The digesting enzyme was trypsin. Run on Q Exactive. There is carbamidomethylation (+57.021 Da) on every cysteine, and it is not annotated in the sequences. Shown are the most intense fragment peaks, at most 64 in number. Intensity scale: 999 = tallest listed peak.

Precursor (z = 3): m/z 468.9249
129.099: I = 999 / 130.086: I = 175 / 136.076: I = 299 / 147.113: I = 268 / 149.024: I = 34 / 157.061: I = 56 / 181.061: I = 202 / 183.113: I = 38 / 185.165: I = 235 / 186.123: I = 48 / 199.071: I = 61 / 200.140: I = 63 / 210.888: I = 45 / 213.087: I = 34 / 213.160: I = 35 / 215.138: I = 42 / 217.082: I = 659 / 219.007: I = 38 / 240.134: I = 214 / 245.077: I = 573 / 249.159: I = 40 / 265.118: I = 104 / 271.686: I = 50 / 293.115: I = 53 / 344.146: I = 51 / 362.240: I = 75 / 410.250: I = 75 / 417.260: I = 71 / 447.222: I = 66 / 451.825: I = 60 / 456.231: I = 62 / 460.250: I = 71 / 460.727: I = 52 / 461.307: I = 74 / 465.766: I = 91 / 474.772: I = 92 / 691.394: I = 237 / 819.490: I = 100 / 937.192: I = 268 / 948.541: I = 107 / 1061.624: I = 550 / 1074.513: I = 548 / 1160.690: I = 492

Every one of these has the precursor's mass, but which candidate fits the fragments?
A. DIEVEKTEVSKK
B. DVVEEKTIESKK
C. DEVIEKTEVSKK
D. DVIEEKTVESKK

Option C.

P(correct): 99%
Matched peaks:
y1-17: 130.086
y1: 147.113
internal VI-28: 185.165
internal VI: 213.160
a2: 217.082
b2: 245.077
b3: 344.146
y3: 362.240
y7(2+): 410.250
y4: 461.307
y8-18(2+): 465.766
y8(2+): 474.772
y6: 691.394
y7: 819.490
y8: 948.541
y9: 1061.624
y10: 1160.690